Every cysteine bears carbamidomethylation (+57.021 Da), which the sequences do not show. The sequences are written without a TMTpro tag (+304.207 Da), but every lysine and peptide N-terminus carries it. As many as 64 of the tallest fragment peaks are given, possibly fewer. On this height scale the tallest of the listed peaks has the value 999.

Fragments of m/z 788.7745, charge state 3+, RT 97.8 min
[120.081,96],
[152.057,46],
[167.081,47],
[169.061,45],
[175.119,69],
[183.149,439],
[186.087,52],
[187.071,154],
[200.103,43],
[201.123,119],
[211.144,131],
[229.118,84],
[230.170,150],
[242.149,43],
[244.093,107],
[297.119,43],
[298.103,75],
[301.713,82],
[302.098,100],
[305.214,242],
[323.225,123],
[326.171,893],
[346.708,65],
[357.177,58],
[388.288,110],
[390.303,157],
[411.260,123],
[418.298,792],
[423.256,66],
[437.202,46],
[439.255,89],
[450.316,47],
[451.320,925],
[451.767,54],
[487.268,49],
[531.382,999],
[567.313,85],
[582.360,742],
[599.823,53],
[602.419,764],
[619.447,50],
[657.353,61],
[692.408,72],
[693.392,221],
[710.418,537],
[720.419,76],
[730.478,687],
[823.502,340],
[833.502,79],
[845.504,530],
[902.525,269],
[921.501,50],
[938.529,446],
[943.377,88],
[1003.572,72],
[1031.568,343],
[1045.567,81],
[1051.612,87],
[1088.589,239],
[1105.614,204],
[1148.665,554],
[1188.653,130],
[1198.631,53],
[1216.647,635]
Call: ILAQDGEGQPIDIQMK, probability 99%
Mods: only the fixed ones
Chemical formula: C91[13C]14H176N22[15N]4O32S
Monoisotopic mass: 2363.3016 Da
Matched intensity: 86%
Bonds covered: 15 of 15
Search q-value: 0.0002
Organism: Mus musculus
Observed mass: 2363.302 Da
Order taken from the database: none
Labelled peaks:
mz,ion
451.320,y1
582.360,y2
710.418,y3
823.502,y4
938.529,y5
1051.612,y6
1148.665,y7
418.298,b1
531.382,b2
602.419,b3
730.478,b4
845.504,b5
902.525,b6
1031.568,b7
1088.589,b8
1216.647,b9
692.408,y3-H2O
693.392,y3-NH3
921.501,y5-NH3
1198.631,b9-H2O
390.303,a1
1003.572,a7
1188.653,a9
169.061,int(GE-H2O)
183.149,int(PI-CO)
186.087,int(GQ)
187.071,int(GE)
200.103,int(AQ)
201.123,int(ID-CO)
211.144,int(PI)
229.118,int(ID)
242.149,int(IQ)
244.093,int(QD)
302.098,int(DGE)
326.171,int(PID)
357.177,int(DIQ)
439.255,int(PIDI)
567.313,int(PIDIQ)
305.214,intact tag

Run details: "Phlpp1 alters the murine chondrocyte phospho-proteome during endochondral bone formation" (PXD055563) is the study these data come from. Species of origin: Mus musculus. Experimental condition: material: chondrocytes; extract: phosphopeptide enriched (Fe-NTA); fraction: 04. Proteins were proteolysed with trypsin. Note that the instrument was Orbitrap Fusion Lumos.